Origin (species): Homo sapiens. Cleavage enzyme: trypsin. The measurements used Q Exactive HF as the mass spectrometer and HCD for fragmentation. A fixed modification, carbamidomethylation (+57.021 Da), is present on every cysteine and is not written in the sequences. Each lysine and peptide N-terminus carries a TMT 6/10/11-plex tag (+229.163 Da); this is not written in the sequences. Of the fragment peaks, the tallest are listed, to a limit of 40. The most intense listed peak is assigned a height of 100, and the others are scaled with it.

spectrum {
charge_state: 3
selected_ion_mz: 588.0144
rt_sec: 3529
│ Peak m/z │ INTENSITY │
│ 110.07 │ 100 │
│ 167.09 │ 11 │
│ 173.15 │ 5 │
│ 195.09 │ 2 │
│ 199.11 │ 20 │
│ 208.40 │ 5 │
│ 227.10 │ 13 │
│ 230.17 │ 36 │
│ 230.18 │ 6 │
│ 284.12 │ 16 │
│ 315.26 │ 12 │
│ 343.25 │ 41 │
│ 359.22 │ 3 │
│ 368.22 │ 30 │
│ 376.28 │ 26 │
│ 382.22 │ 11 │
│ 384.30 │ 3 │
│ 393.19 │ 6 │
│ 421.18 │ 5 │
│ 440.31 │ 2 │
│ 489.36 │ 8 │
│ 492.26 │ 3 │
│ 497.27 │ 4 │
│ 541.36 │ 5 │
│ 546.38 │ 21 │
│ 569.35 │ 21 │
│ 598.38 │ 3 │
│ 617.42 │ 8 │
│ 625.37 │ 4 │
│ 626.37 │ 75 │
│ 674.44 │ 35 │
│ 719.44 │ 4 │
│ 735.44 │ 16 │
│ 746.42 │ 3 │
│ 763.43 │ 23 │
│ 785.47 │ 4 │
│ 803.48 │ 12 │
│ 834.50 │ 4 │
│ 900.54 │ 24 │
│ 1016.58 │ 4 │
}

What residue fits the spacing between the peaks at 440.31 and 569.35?
Gap: 129.04 | Match: glutamate (E) | Residue mass: 129.04

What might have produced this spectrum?
LPEGHVPEGAGLK
Posterior probability: 99%

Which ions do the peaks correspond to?
376.28 = y1; 489.36 = y2; 546.38 = y3; 617.42 = y4; 674.44 = y5; 803.48 = y6; 900.54 = y7; 343.25 = b1; 440.31 = b2; 569.35 = b3; 626.37 = b4; 763.43 = b5; 382.22 = b5^2; 785.47 = y6-H2O; 315.26 = a1; 541.36 = a3; 598.38 = a4; 735.44 = a5; 167.09 = internal GH-CO; 195.09 = internal GH; 199.11 = internal PE-CO; 227.10 = internal PE; 284.12 = internal PEG; 421.18 = internal PEGH; 110.07 = imm H; 230.17 = tag ion

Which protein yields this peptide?
Protein AHNAK2 (AHNAK2, Q8IVF2), residues 2056 to 2068.

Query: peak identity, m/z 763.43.
The peak at m/z 763.43 is the ion b5, which here means the first 5 residues (LPEGH), charge 1+.

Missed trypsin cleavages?
No missed sites.